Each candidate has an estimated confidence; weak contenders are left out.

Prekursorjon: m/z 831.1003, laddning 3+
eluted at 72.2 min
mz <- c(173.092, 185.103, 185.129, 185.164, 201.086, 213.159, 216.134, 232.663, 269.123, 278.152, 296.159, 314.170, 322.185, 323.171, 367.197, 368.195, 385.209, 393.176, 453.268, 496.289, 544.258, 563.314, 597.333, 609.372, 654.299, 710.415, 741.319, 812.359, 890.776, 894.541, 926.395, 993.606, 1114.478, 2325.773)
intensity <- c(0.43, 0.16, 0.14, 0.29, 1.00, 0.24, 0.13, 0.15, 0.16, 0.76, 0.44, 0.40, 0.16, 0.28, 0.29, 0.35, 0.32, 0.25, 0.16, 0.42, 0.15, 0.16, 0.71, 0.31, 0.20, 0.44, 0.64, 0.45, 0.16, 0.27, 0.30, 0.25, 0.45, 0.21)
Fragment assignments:
278.152,y2
393.176,y3
741.319,y6
812.359,y7
926.395,y8
1114.478,y10
201.086,b2
314.170,b3
385.209,b4
296.159,b3-H2O
367.197,b4-H2O
710.415,b7-NH3
173.092,a2
185.129,int(AI)
185.164,int(VI-CO)
213.159,int(VI)
269.123,int(PNG)
Interpretation: EAIALTKPNGVIVASTNASNFDMK
Reliability: high, 90%
Mods: none
Formula: C108H179N29O36S
Theoretical neutral mass: 2490.2788 Da
Precursor mass error: +0.1 ppm
Matched intensity: 62%
Protein match: S-adenosylmethionine-dependent methyltransferase family protein (BG04_2239, A0A0B6AP18)
Species: Priestia megaterium
Observed mass: 2490.279 Da

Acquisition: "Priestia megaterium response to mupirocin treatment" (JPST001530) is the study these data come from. The specimen is from Priestia megaterium NBRC 15308 = ATCC 14581. Sample details: strain: NBRC 15308 (ATCC 14581). Peptides were generated by digestion with trypsin. Note that the instrument was Q Exactive.